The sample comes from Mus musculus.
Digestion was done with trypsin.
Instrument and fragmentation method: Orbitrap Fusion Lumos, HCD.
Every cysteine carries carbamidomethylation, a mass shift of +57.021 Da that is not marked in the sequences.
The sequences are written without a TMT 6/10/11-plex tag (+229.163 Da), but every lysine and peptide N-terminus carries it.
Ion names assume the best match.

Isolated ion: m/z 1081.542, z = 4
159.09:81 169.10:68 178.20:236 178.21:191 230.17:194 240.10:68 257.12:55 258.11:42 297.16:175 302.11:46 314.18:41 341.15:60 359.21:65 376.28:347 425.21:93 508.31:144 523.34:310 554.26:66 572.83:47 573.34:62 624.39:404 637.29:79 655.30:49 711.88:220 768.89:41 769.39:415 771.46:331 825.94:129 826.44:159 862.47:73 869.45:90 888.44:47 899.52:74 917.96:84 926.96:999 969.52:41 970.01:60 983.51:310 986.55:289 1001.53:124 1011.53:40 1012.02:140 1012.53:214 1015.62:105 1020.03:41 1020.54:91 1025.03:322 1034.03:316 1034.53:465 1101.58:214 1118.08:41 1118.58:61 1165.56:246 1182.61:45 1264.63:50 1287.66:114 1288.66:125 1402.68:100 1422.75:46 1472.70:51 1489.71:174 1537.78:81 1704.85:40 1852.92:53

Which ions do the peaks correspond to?
926.96: b(12)^2, 1034.53: b(14)^2 13C, 769.39: b(9)^2, 624.39: y(3), 376.28: y(1), 771.46: y(4), 1025.03: b(14)-H2O^2, 1034.03: b(14)^2, 523.34: y(2), 983.51: b(13)^2, 986.55: y(6), 711.88: b(8)^2, 1101.58: y(7), 230.17: intact tag, 297.16: internal PAQ, 1489.71: y(10), 826.44: b(10)^2 13C, 508.31: b(5)^2, 825.94: b(10)^2, 1288.66: y(8) 13C, 1287.66: y(8), 1015.62: b(5), 1402.68: y(9), 425.21: internal PAQQ, 869.45: b(11)^2, 917.96: b(12)-H2O^2, 159.09: Imm-W, 1537.78: b(9), 899.52: y(5), 169.10: internal PA, 240.10: internal QE-H2O, 554.26: internal PAQQE, 359.21: b(1), 573.34: b(6)^2 13C, 1118.58: b(16)^2 13C, 257.12: internal QQ, 1852.92: b(12), 655.30: internal PAQQET, 572.83: b(6)^2, 1422.75: b(8), 302.11: internal DW, 258.11: internal QE, 969.52: y(6)-NH3, 1118.08: b(16)^2

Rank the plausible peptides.
EALKDEYDDLSDLTPAQQETLSDWDSQFTFK, 99%